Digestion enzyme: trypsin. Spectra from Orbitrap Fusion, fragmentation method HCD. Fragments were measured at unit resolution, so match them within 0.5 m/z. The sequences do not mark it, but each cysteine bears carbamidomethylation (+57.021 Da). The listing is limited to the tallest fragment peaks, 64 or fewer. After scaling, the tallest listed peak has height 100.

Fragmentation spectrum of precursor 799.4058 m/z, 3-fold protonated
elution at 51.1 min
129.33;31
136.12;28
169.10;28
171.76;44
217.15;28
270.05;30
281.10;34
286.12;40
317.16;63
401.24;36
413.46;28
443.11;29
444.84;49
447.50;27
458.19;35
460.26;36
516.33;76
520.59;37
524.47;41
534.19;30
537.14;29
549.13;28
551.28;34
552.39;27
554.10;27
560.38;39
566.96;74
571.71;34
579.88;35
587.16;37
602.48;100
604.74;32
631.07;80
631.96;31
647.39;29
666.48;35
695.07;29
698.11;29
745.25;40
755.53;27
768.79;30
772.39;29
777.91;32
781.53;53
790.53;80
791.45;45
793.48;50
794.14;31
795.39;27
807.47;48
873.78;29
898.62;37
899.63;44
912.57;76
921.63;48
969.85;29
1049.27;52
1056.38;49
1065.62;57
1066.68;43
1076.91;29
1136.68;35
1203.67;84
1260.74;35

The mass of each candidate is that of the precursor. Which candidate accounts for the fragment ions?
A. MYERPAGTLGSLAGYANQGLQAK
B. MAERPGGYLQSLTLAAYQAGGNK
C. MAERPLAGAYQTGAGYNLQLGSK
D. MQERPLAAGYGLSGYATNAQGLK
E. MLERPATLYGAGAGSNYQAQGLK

Answer E: MLERPATLYGAGAGSNYQAQGLK. Number of matched b and y ions: 6 for A, 3 for B, 4 for C, 6 for D and 18 for E.

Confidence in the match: almost certain, 99%
Annotated peaks: {"imm. Y": 136.12, "a2": 217.15, "y3": 317.16, "y5": 516.33, "b10 2+": 566.96, "b11 2+": 602.48, "b12 2+": 631.07, "b13 2+": 666.48, "b14 2+": 695.07, "p-H2O 3+": 793.48, "y7": 807.47, "b8": 912.57, "y8": 921.63, "y10": 1065.62, "y10 M+1": 1066.68, "y21 2+": 1076.91, "y11": 1136.68, "b11": 1203.67, "b12": 1260.74}